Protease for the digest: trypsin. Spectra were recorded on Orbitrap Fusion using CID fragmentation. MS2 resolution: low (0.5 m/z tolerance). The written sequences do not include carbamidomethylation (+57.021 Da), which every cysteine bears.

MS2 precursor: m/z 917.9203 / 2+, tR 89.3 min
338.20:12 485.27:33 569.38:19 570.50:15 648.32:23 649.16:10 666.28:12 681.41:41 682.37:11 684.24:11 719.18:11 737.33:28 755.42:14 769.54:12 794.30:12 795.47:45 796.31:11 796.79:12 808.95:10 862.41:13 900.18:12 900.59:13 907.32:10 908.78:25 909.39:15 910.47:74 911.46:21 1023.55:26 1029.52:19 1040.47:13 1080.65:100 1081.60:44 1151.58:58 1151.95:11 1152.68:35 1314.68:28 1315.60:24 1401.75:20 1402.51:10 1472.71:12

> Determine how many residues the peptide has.
It contains 17 residues.

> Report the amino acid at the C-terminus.
R (arginine).

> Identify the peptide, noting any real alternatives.
SMGSASYAGIDNPVFYR
Match confidence: confident, 99%

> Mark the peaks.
[(338.20, "y2"), (485.27, "y3"), (666.28, "b7-H2O"), (681.41, "y5"), (682.37, "y5 iso1"), (684.24, "b7"), (737.33, "b8-H2O"), (755.42, "b8"), (794.30, "b9-H2O"), (795.47, "y6"), (796.31, "y6 iso1"), (808.95, "y15++"), (908.78, "prec-H2O++"), (910.47, "y7"), (911.46, "y7 iso1"), (1023.55, "y8"), (1040.47, "b11"), (1080.65, "y9"), (1081.60, "y9 iso1"), (1151.58, "y10"), (1314.68, "y11"), (1315.60, "y11 iso1"), (1401.75, "y12"), (1472.71, "y13")]

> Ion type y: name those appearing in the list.
y2, y3, y5, y6, y7, y8, y9, y10, y11, y12, y13 and y15.

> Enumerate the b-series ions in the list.
b7, b8 and b11.

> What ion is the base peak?
The identity of the m/z 1080.65 peak is y9: the last 9 residues (GIDNPVFYR), charge 1+.

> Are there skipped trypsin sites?
Missed cleavages: none.